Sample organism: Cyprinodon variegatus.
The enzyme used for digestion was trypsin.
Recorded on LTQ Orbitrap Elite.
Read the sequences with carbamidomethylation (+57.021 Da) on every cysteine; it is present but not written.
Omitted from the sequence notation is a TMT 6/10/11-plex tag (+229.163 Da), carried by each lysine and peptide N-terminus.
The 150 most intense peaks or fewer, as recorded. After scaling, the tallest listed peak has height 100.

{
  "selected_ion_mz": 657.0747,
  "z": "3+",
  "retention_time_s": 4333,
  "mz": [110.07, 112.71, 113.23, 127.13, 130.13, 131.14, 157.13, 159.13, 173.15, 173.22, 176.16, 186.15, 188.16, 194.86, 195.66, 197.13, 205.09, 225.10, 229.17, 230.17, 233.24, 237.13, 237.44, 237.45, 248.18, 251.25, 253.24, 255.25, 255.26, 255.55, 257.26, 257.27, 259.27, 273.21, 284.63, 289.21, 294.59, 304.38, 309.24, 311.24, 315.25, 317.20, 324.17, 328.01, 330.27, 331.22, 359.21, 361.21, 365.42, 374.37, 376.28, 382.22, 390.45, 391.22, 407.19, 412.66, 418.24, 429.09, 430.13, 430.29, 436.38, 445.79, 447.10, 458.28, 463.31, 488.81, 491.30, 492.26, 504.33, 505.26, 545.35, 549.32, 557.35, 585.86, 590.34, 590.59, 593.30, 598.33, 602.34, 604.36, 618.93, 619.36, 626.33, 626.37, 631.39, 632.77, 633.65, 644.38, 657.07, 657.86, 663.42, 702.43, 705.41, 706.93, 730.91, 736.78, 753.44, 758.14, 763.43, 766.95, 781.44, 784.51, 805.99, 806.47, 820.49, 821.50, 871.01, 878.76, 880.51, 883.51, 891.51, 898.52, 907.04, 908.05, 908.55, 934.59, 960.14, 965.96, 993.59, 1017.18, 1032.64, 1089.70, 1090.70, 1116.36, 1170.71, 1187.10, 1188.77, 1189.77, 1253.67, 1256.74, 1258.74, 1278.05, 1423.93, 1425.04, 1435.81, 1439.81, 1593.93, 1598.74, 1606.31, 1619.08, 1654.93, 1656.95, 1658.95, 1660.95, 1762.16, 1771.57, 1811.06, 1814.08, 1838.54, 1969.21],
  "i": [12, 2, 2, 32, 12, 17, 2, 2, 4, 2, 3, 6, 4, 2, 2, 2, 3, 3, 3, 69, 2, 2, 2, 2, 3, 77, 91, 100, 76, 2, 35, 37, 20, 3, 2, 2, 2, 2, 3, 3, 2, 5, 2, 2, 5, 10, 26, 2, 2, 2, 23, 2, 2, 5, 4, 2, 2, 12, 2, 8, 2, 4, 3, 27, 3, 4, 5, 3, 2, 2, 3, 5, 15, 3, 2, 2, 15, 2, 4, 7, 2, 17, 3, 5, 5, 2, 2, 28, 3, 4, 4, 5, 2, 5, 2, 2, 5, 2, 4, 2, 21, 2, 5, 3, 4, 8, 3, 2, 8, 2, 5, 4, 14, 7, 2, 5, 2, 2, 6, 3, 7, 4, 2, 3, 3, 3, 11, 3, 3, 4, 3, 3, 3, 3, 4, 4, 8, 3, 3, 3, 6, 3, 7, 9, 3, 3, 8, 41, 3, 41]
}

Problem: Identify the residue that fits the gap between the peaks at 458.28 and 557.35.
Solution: Measured gap 99.07 versus residue mass 99.07: a match to valine (V).

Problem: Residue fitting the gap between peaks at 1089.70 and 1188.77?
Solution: A difference of 99.07 is observed; it matches valine (V), residue mass 99.07.

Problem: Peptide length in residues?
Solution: 11 residues in total.

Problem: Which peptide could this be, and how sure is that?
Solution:
* EVVSHVIKQDK (99%)

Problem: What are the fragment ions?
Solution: 110.07 (imm H), 127.13 (tag reporter), 130.13 (tag reporter), 131.14 (tag reporter), 230.17 (intact tag), 324.17 (int VSH), 331.22 (a1), 359.21 (b1), 376.28 (y1), 382.22 (b5-18^2), 391.22 (b5^2), 430.29 (a2), 458.28 (b2), 488.81 (y4^2), 491.30 (y2), 545.35 (y5^2), 557.35 (b3), 602.34 (y3-17), 619.36 (y3), 626.37 (b4-18), 644.38 (b4), 657.07 (p^3), 663.42 (y7^2), 706.93 (y8^2), 753.44 (a5), 763.43 (b5-18), 781.44 (b5), 805.99 (y10^2), 880.51 (b6), 993.59 (b7), 1089.70 (y5), 1090.70 (y5 isotope), 1188.77 (y6), 1189.77 (y6 isotope), 1593.93 (b10), 1969.21 (p)

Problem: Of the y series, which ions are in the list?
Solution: y1, y2, y3, y4, y5, y6, y7, y8 and y10.

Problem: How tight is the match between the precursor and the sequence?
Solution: The calculated value is m/z 657.0732, and the resulting error is +2.3 ppm.